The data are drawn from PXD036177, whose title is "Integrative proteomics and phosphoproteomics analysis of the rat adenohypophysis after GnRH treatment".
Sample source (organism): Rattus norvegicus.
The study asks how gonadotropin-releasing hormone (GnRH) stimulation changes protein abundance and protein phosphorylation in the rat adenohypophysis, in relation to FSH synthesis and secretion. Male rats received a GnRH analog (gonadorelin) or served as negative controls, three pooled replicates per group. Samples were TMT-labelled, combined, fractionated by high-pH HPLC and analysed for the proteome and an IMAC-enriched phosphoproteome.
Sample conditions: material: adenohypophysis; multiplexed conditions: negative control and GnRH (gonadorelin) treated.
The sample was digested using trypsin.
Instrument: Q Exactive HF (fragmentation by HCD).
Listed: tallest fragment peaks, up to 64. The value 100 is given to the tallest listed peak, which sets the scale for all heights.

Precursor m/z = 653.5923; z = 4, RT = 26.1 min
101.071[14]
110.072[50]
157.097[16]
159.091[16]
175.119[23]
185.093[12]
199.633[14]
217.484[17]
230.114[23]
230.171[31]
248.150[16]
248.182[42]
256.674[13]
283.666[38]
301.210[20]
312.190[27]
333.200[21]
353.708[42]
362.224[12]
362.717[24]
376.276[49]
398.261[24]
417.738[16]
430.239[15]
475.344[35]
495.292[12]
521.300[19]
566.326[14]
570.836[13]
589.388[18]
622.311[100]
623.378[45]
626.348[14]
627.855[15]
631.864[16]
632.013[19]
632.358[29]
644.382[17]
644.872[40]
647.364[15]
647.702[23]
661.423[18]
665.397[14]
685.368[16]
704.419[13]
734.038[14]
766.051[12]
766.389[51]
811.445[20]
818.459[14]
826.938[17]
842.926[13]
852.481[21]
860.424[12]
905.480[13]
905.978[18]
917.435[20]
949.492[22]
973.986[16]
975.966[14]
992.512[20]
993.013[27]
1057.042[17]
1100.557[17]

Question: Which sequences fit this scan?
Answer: {"[TMT6plex]-QHAVINYDQDRDEHWVK[TMT6plex]": "99%"}

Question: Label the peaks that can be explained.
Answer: [(110.072, "imm(H)"), (376.276, "y1+"), (283.666, "b3++"), (475.344, "y2+"), (230.171, "cleaved tag"), (333.200, "b4++"), (917.435, "y12++"), (661.423, "y3+"), (159.091, "imm(W)"), (248.150, "b2++"), (973.986, "y13++"), (566.326, "b3+"), (665.397, "b4+"), (101.071, "imm(Q)"), (975.966, "b14++"), (842.926, "b12++"), (495.292, "b2+"), (860.424, "y11++")]

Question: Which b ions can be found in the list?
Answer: b2, b3, b4, b12 and b14.

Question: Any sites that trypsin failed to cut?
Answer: The enzyme failed to cut after R11, giving a count of 1.